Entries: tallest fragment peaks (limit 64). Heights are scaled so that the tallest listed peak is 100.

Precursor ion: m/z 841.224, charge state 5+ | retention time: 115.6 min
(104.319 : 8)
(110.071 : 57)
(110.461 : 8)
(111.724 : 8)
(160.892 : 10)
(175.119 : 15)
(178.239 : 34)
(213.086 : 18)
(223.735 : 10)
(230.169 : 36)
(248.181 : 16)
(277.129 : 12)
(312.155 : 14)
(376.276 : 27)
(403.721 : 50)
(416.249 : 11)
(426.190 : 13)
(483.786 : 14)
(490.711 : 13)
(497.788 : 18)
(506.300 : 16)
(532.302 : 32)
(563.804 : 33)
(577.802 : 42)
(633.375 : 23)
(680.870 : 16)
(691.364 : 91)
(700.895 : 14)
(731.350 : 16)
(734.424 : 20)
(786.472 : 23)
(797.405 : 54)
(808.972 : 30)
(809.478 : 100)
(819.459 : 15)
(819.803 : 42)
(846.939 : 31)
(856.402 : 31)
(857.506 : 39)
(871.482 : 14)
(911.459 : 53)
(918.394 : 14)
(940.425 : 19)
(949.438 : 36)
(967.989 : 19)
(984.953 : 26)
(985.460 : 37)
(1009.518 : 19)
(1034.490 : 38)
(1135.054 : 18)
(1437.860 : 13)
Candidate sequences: {"[+229.1629]-WVVTAAHC[+57.0215]INPDVEITVVAGEHNTEETEHTEQK[+229.1629]": "high"}
Modified residues: a TMT 6/10/11-plex tag on the N-terminus, carbamidomethylation on C8 and a TMT 6/10/11-plex tag on K33
Elemental formula: C176[13C]8H287N47[15N]2O61S
Theoretical neutral mass: 4201.0792 Da
Intensity explained: 57%
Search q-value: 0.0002
Order not fixed by the main ion series: V2-A5, I9-N10, P11-D12, I15-V17, G20-E21, H22-E28, E31-Q32
Fragment matches:
(104.319 : 8) <unassigned>
(110.071 : 57) <immonium H>
(110.461 : 8) <unassigned>
(111.724 : 8) <unassigned>
(160.892 : 10) <unassigned>
(175.119 : 15) <unassigned>
(178.239 : 34) <unassigned>
(213.086 : 18) <int PD>
(223.735 : 10) <unassigned>
(230.169 : 36) <intact tag>
(248.181 : 16) <unassigned>
(277.129 : 12) <unassigned>
(312.155 : 14) <int PDV>
(376.276 : 27) <y1>
(403.721 : 50) <unassigned>
(416.249 : 11) <b1>
(426.190 : 13) <unassigned>
(483.786 : 14) <unassigned>
(490.711 : 13) <unassigned>
(497.788 : 18) <b7^2+>
(506.300 : 16) <unassigned>
(532.302 : 32) <unassigned>
(563.804 : 33) <unassigned>
(577.802 : 42) <b8^2+>
(633.375 : 23) <y3>
(680.870 : 16) <unassigned>
(691.364 : 91) <b10^2+>
(700.895 : 14) <unassigned>
(731.350 : 16) <unassigned>
(734.424 : 20) <y4>
(786.472 : 23) <b5>
(797.405 : 54) <b12^2+>
(808.972 : 30) <unassigned>
(809.478 : 100) <unassigned>
(819.459 : 15) <unassigned>
(819.803 : 42) <unassigned>
(846.939 : 31) <b13^2+>
(856.402 : 31) <y12^2+>
(857.506 : 39) <b6>
(871.482 : 14) <y5>
(911.459 : 53) <b14^2+>
(918.394 : 14) <unassigned>
(940.425 : 19) <y14-H2O^2+>
(949.438 : 36) <y14^2+>
(967.989 : 19) <unassigned>
(984.953 : 26) <y15^2+>
(985.460 : 37) <y15^2+ 13C>
(1009.518 : 19) <b16-H2O^2+>
(1034.490 : 38) <y16^2+>
(1135.054 : 18) <unassigned>
(1437.860 : 13) <unassigned>

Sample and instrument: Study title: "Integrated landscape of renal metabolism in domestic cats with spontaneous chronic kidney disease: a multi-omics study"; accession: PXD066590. Sample species: Felis catus. Experimental condition: material: kidney cortex. The peptides result from digestion with trypsin. The data come from Orbitrap Fusion Lumos.